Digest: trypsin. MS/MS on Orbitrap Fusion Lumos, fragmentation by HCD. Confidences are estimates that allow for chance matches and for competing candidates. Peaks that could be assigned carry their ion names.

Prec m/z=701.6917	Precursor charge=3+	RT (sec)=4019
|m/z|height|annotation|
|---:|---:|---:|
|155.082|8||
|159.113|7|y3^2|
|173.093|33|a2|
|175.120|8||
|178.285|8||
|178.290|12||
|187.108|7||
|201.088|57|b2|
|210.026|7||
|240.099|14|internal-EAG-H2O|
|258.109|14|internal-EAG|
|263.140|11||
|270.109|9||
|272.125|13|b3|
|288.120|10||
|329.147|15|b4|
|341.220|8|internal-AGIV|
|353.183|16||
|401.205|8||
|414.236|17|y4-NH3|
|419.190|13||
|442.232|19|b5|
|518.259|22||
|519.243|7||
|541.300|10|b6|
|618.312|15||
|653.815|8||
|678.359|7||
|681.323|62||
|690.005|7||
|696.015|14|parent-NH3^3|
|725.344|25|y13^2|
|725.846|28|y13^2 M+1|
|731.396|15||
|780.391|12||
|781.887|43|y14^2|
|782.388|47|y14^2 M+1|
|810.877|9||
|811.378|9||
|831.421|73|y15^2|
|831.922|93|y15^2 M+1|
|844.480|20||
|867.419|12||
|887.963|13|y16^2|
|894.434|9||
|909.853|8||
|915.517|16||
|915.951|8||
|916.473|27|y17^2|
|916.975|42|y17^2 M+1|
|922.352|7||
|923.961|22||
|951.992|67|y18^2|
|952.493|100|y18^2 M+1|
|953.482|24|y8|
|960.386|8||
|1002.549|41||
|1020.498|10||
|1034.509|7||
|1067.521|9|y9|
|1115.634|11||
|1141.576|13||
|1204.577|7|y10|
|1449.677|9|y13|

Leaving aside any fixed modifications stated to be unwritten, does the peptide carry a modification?
The answer is no.

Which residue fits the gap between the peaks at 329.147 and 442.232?
Gap of 113.085 observed, consistent with residue mass 113.084 for leucine or isoleucine (L/I).

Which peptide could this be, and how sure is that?
AEAGIVISASHNPFYDNGIK, 0.99

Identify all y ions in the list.
y3, y8, y9, y10, y13, y14, y15, y16, y17 and y18.

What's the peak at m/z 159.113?
The identity of the m/z 159.113 peak is y3^2: the last 3 residues (GIK), charge 2+.

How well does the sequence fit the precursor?
A theoretical m/z of 701.6884 puts the error at +4.8 ppm.

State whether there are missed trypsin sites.
Zero.